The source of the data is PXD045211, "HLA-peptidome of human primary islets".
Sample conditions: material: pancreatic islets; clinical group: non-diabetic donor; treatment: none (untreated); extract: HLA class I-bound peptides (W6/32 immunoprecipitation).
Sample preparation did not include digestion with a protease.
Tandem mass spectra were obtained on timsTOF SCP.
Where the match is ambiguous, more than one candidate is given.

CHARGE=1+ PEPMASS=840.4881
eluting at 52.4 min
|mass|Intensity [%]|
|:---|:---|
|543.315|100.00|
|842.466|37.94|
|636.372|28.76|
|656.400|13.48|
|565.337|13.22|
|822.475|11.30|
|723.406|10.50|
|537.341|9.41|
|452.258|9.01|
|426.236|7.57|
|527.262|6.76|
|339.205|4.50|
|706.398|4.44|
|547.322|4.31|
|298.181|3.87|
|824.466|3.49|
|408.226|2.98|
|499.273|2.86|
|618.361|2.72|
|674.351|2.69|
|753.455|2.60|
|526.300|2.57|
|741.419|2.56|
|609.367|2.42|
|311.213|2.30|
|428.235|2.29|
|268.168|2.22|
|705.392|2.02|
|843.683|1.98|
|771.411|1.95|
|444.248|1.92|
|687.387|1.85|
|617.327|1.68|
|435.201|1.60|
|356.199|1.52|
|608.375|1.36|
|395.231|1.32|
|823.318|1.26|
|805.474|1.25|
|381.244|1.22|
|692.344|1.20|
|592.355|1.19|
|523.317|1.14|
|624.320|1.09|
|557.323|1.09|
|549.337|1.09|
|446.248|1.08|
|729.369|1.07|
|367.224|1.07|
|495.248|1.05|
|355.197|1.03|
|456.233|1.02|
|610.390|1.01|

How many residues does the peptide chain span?
Length: 9 residues.

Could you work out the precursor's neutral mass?
839.481 Da, i.e. (m/z − 1.00728) × 1.

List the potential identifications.
SPLPGLASV (confidence 99%)

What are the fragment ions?
543.315 y6 | 656.400 y7 | 753.455 y8 | 298.181 b3 | 395.231 b4 | 452.258 b5 | 565.337 b6 | 636.372 b7 | 723.406 b8 | 547.322 b6-18 | 618.361 b7-18 | 705.392 b8-18 | 537.341 a6 | 608.375 a7 | 822.475 precursor-18 | 268.168 internal LPG | 339.205 internal PGLA | 426.236 internal PGLAS | 549.337 internal PLPGLA

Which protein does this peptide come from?
Fos-related antigen 2 (FOSL2, P15408), residues 83 to 91.

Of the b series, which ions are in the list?
b3, b4, b5, b6, b7 and b8.

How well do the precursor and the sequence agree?
Taking 840.4825 as the calculated m/z, the error equals +6.6 ppm.

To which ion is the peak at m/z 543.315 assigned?
At m/z 543.315: y6, corresponding to the last 6 residues (PGLASV), charge 1+.